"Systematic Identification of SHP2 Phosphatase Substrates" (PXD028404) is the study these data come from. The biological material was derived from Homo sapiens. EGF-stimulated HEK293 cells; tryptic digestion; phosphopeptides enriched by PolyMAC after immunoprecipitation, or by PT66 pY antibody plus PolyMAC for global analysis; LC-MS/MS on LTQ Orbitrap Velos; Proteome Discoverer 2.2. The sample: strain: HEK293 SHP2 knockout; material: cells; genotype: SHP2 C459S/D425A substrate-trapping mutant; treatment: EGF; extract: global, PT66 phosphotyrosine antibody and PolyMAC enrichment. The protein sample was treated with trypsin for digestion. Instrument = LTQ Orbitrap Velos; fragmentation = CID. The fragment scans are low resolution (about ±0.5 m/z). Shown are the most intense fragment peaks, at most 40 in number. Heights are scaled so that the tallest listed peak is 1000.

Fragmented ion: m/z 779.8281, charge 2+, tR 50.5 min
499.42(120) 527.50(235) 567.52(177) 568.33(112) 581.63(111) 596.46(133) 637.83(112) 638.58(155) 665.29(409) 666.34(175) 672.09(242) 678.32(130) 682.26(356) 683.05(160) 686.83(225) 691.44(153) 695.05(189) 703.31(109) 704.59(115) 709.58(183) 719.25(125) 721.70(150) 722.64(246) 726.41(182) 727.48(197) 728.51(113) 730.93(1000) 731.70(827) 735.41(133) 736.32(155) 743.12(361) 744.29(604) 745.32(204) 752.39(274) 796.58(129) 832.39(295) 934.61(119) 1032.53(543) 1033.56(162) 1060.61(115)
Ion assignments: 568.33 -> y4, 665.29 -> y5 +P, 832.39 -> y6 +S[Phospho], 1032.53 -> y8 +SL, 527.50 -> b6, 727.48 -> b8 +SL, 934.61 -> y8-H3PO4, 596.46 -> b7-H2O, 709.58 -> b8-H2O, 796.58 -> b9-H3PO4, 1060.61 -> b11-H3PO4, 499.42 -> a6, 730.93 -> p-H3PO4++, 666.34 -> y5 13C, 728.51 -> b8 13C, 1033.56 -> y8 13C
Call: GEIGGLSLS[Phospho]PS[Phospho]PER [0.90]; or GEIGGLS[Phospho]LSPS[Phospho]PER [0.10]
Too few site-determining ions to place the modification firmly.
Formula: C59H101N17O28P2
Calculated monoisotopic mass: 1557.6477 Da
Error: -3.9 ppm
Intensity explained: 42%
Cleavages seen: 4 of 13
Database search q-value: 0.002
Organism: Homo sapiens
Measured neutral mass: 1557.642 Da